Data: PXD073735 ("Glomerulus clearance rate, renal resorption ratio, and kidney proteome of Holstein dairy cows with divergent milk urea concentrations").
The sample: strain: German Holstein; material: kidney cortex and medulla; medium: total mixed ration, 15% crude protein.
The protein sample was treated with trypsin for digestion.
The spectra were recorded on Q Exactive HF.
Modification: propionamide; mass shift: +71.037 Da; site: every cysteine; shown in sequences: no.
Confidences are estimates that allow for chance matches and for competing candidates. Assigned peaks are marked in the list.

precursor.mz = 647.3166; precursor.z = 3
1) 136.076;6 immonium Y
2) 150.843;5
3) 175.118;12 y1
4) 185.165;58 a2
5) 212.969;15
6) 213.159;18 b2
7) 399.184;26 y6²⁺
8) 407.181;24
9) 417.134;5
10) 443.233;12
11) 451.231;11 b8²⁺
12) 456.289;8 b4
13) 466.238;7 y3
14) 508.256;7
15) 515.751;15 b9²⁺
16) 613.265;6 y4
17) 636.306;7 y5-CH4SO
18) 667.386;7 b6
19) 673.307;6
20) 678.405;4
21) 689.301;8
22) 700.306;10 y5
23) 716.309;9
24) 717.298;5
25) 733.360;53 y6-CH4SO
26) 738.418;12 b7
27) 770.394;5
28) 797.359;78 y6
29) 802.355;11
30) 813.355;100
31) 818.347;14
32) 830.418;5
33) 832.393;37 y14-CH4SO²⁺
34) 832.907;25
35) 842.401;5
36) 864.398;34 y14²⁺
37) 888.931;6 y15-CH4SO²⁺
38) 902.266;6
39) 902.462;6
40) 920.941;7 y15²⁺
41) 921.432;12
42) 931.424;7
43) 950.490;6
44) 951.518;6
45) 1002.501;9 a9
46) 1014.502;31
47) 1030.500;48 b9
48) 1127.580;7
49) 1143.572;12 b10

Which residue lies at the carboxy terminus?
Arginine, i.e. R.

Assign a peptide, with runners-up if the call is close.
VLSRPNAM(diox)ELPSM(ox)YQR [strong]

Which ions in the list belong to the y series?
y1, y3, y4, y5, y6, y14 and y15.

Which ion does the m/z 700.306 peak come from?
You are looking at y5 at m/z 700.306, which corresponds to the last 5 residues (SMYQR), charge 1+.

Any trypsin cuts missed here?
Zero missed sites.

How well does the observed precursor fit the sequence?
The m/z calculates to 647.3170, so the error is -0.6 ppm.